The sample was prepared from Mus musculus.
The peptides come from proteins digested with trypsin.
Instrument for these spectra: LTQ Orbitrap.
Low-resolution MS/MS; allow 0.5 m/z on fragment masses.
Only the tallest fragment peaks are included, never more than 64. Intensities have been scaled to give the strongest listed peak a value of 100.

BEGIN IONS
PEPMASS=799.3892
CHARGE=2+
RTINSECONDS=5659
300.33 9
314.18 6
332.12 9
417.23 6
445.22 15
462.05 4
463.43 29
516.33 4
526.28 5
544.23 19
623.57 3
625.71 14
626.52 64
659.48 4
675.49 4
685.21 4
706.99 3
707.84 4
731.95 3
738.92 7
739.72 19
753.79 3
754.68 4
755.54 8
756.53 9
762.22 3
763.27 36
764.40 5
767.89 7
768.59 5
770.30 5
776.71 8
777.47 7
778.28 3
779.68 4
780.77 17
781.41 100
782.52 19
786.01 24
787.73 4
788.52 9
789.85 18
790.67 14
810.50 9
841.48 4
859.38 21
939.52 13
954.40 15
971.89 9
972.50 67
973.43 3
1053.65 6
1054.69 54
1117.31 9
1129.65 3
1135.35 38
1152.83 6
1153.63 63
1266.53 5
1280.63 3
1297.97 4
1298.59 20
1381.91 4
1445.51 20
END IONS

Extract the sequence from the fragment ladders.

Precursor at m/z 799.3892 and 2+, hence neutral mass 1596.764 Da.

Reading the y ions from the C-terminus, with water plus a proton (19.018) as the start:
y? 300.33: +281.31 = residues left unassigned
y? 463.43: +163.10 = Y
y? 626.52: +163.09 = Y
y? 739.72: +113.20 = L/I
y? 810.50: +70.78 = A
y? 939.52: +129.02 = E
y? 1054.69: +115.17 = D
y? 1153.63: +98.94 = V
y? 1266.53: +112.90 = L/I
y? 1381.91: +115.38 = D
From the last y ion to the intact peptide (MH+): 215.86 = possibly D + T, or E + S (order not shown)

b-ion series, N-terminus onward, starting at 1.007 (a proton):
b? 332.12: +331.11 = residues left unassigned
b? 445.22: +113.10 = L/I
b? 544.23: +99.01 = V
b? 659.48: +115.25 = D
b? 788.52: +129.04 = E
b? 859.38: +70.86 = A
b? 972.50: +113.12 = L/I
b? 1135.35: +162.85 = Y
b? 1298.59: +163.24 = Y
b? 1445.51: +146.92 = F
Interval from the last b ion to the full peptide (MH+ less H2O): 134.25 = residues left unassigned

Putting the steps together: <215.86>DLVDEALYYF<134.25>. This is not a full sequence. Mass does not tell L from I, so L stands for either.

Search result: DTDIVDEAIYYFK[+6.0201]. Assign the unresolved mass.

Gap 215.86 -> DT (216.075)
Gap 134.25 -> K[+6.0201] (134.115)
Its calculated mass is 1596.765 Da, and the precursor gives 1596.764.

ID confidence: very high, 99%
Fragment ions: y2 = 300.33, y3 = 463.43, y4 = 626.52, y5 = 739.72, y6 = 810.50, y7 = 939.52, y8 = 1054.69, y9 = 1153.63, y10 = 1266.53, y11 = 1381.91, b3 = 332.12, b4 = 445.22, b5 = 544.23, b6 = 659.48, b7 = 788.52, b8 = 859.38, b9 = 972.50, b10 = 1135.35, b11 = 1298.59, b12 = 1445.51, b3-H2O = 314.18, b5-H2O = 526.28, b7-H2O = 770.30, b8-H2O = 841.48, b9-H2O = 954.40, b11-H2O = 1280.63, a4 = 417.23, a5 = 516.33, b9 isotope = 973.43